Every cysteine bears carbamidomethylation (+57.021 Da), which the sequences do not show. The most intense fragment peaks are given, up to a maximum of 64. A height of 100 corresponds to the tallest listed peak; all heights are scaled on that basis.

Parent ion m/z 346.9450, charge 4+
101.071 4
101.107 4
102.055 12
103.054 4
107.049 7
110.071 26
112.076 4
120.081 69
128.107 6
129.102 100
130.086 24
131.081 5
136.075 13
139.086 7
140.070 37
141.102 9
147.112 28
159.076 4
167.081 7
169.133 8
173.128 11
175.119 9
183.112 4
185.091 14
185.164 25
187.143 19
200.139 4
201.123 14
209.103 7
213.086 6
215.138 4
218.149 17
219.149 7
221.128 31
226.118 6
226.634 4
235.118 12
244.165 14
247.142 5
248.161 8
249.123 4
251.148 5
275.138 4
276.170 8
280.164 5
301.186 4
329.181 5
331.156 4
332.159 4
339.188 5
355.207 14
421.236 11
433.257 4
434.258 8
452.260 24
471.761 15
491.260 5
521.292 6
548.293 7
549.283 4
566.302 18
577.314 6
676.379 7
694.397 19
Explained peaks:
* 147.112 = y1
* 218.149 = y2
* 355.207 = y3
* 452.260 = y4
* 226.634 = y4++
* 566.302 = y5
* 694.397 = y6
* 421.236 = y7++
* 471.761 = y8++
* 521.292 = y9++
* 129.102 = y1-H2O
* 130.086 = y1-NH3
* 200.139 = y2-H2O
* 201.123 = y2-NH3
* 275.138 = y5-NH3++
* 339.188 = y6-NH3++
* 213.086 = b2-H2O
* 102.055 = a1
* 187.143 = int TL-CO
* 209.103 = int HA
* 215.138 = int TL
* 221.128 = int TF-CO
* 235.118 = int PH
* 249.123 = int TF
* 276.170 = int FK
* 491.260 = int TFKN
* 101.107 = immonium K
* 110.071 = immonium H
* 120.081 = immonium F
Candidates: {"ETLVTFKNPHAK": "99%"}
Mods: none | Calculated monoisotopic mass: 1383.7510 Da | Error: -0.1 ppm | Bond coverage: 9 of 11 | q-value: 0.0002 | Neutral mass: 1383.751 Da | Order not shown by the fragments: E1-L3

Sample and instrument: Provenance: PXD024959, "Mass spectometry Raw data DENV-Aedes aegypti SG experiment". Species listed for the study: Aedes aegypti and Dengue virus. Proteins were digested with trypsin.